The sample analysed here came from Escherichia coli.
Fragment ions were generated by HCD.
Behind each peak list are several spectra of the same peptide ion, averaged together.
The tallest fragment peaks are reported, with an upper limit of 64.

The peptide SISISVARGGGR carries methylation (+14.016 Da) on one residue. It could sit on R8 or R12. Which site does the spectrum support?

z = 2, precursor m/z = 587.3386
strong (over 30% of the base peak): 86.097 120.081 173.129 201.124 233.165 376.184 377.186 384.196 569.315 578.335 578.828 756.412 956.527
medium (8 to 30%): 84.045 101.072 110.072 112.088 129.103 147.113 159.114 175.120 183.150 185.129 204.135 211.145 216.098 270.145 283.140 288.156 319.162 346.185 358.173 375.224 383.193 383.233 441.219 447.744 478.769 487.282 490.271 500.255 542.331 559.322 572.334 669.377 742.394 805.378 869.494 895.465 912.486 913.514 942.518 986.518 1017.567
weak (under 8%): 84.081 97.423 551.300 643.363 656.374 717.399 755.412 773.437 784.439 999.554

Ion evidence (y1 at 175.120, y4 at 346.185 and b11 at 999.554) fits R8, not R12. So it is R8: SISISVAR(me)GGGR.

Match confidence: 0.99
Peak labels:
- 175.120: y1
- 346.185: y4
- 773.437: y8
- 487.282: y10++
- 201.124: b2
- 288.156: b3
- 999.554: b11
- 669.377: y7-NH3
- 756.412: y8-NH3
- 869.494: y9-NH3
- 956.527: y10-NH3
- 478.769: y10-NH3++
- 270.145: b3-H2O
- 383.233: b4-H2O
- 173.129: a2
- 578.335: prec-H2O++
- 578.828: prec-NH3++
- 86.097: L/I immonium
- 112.088: R-NH3 immonium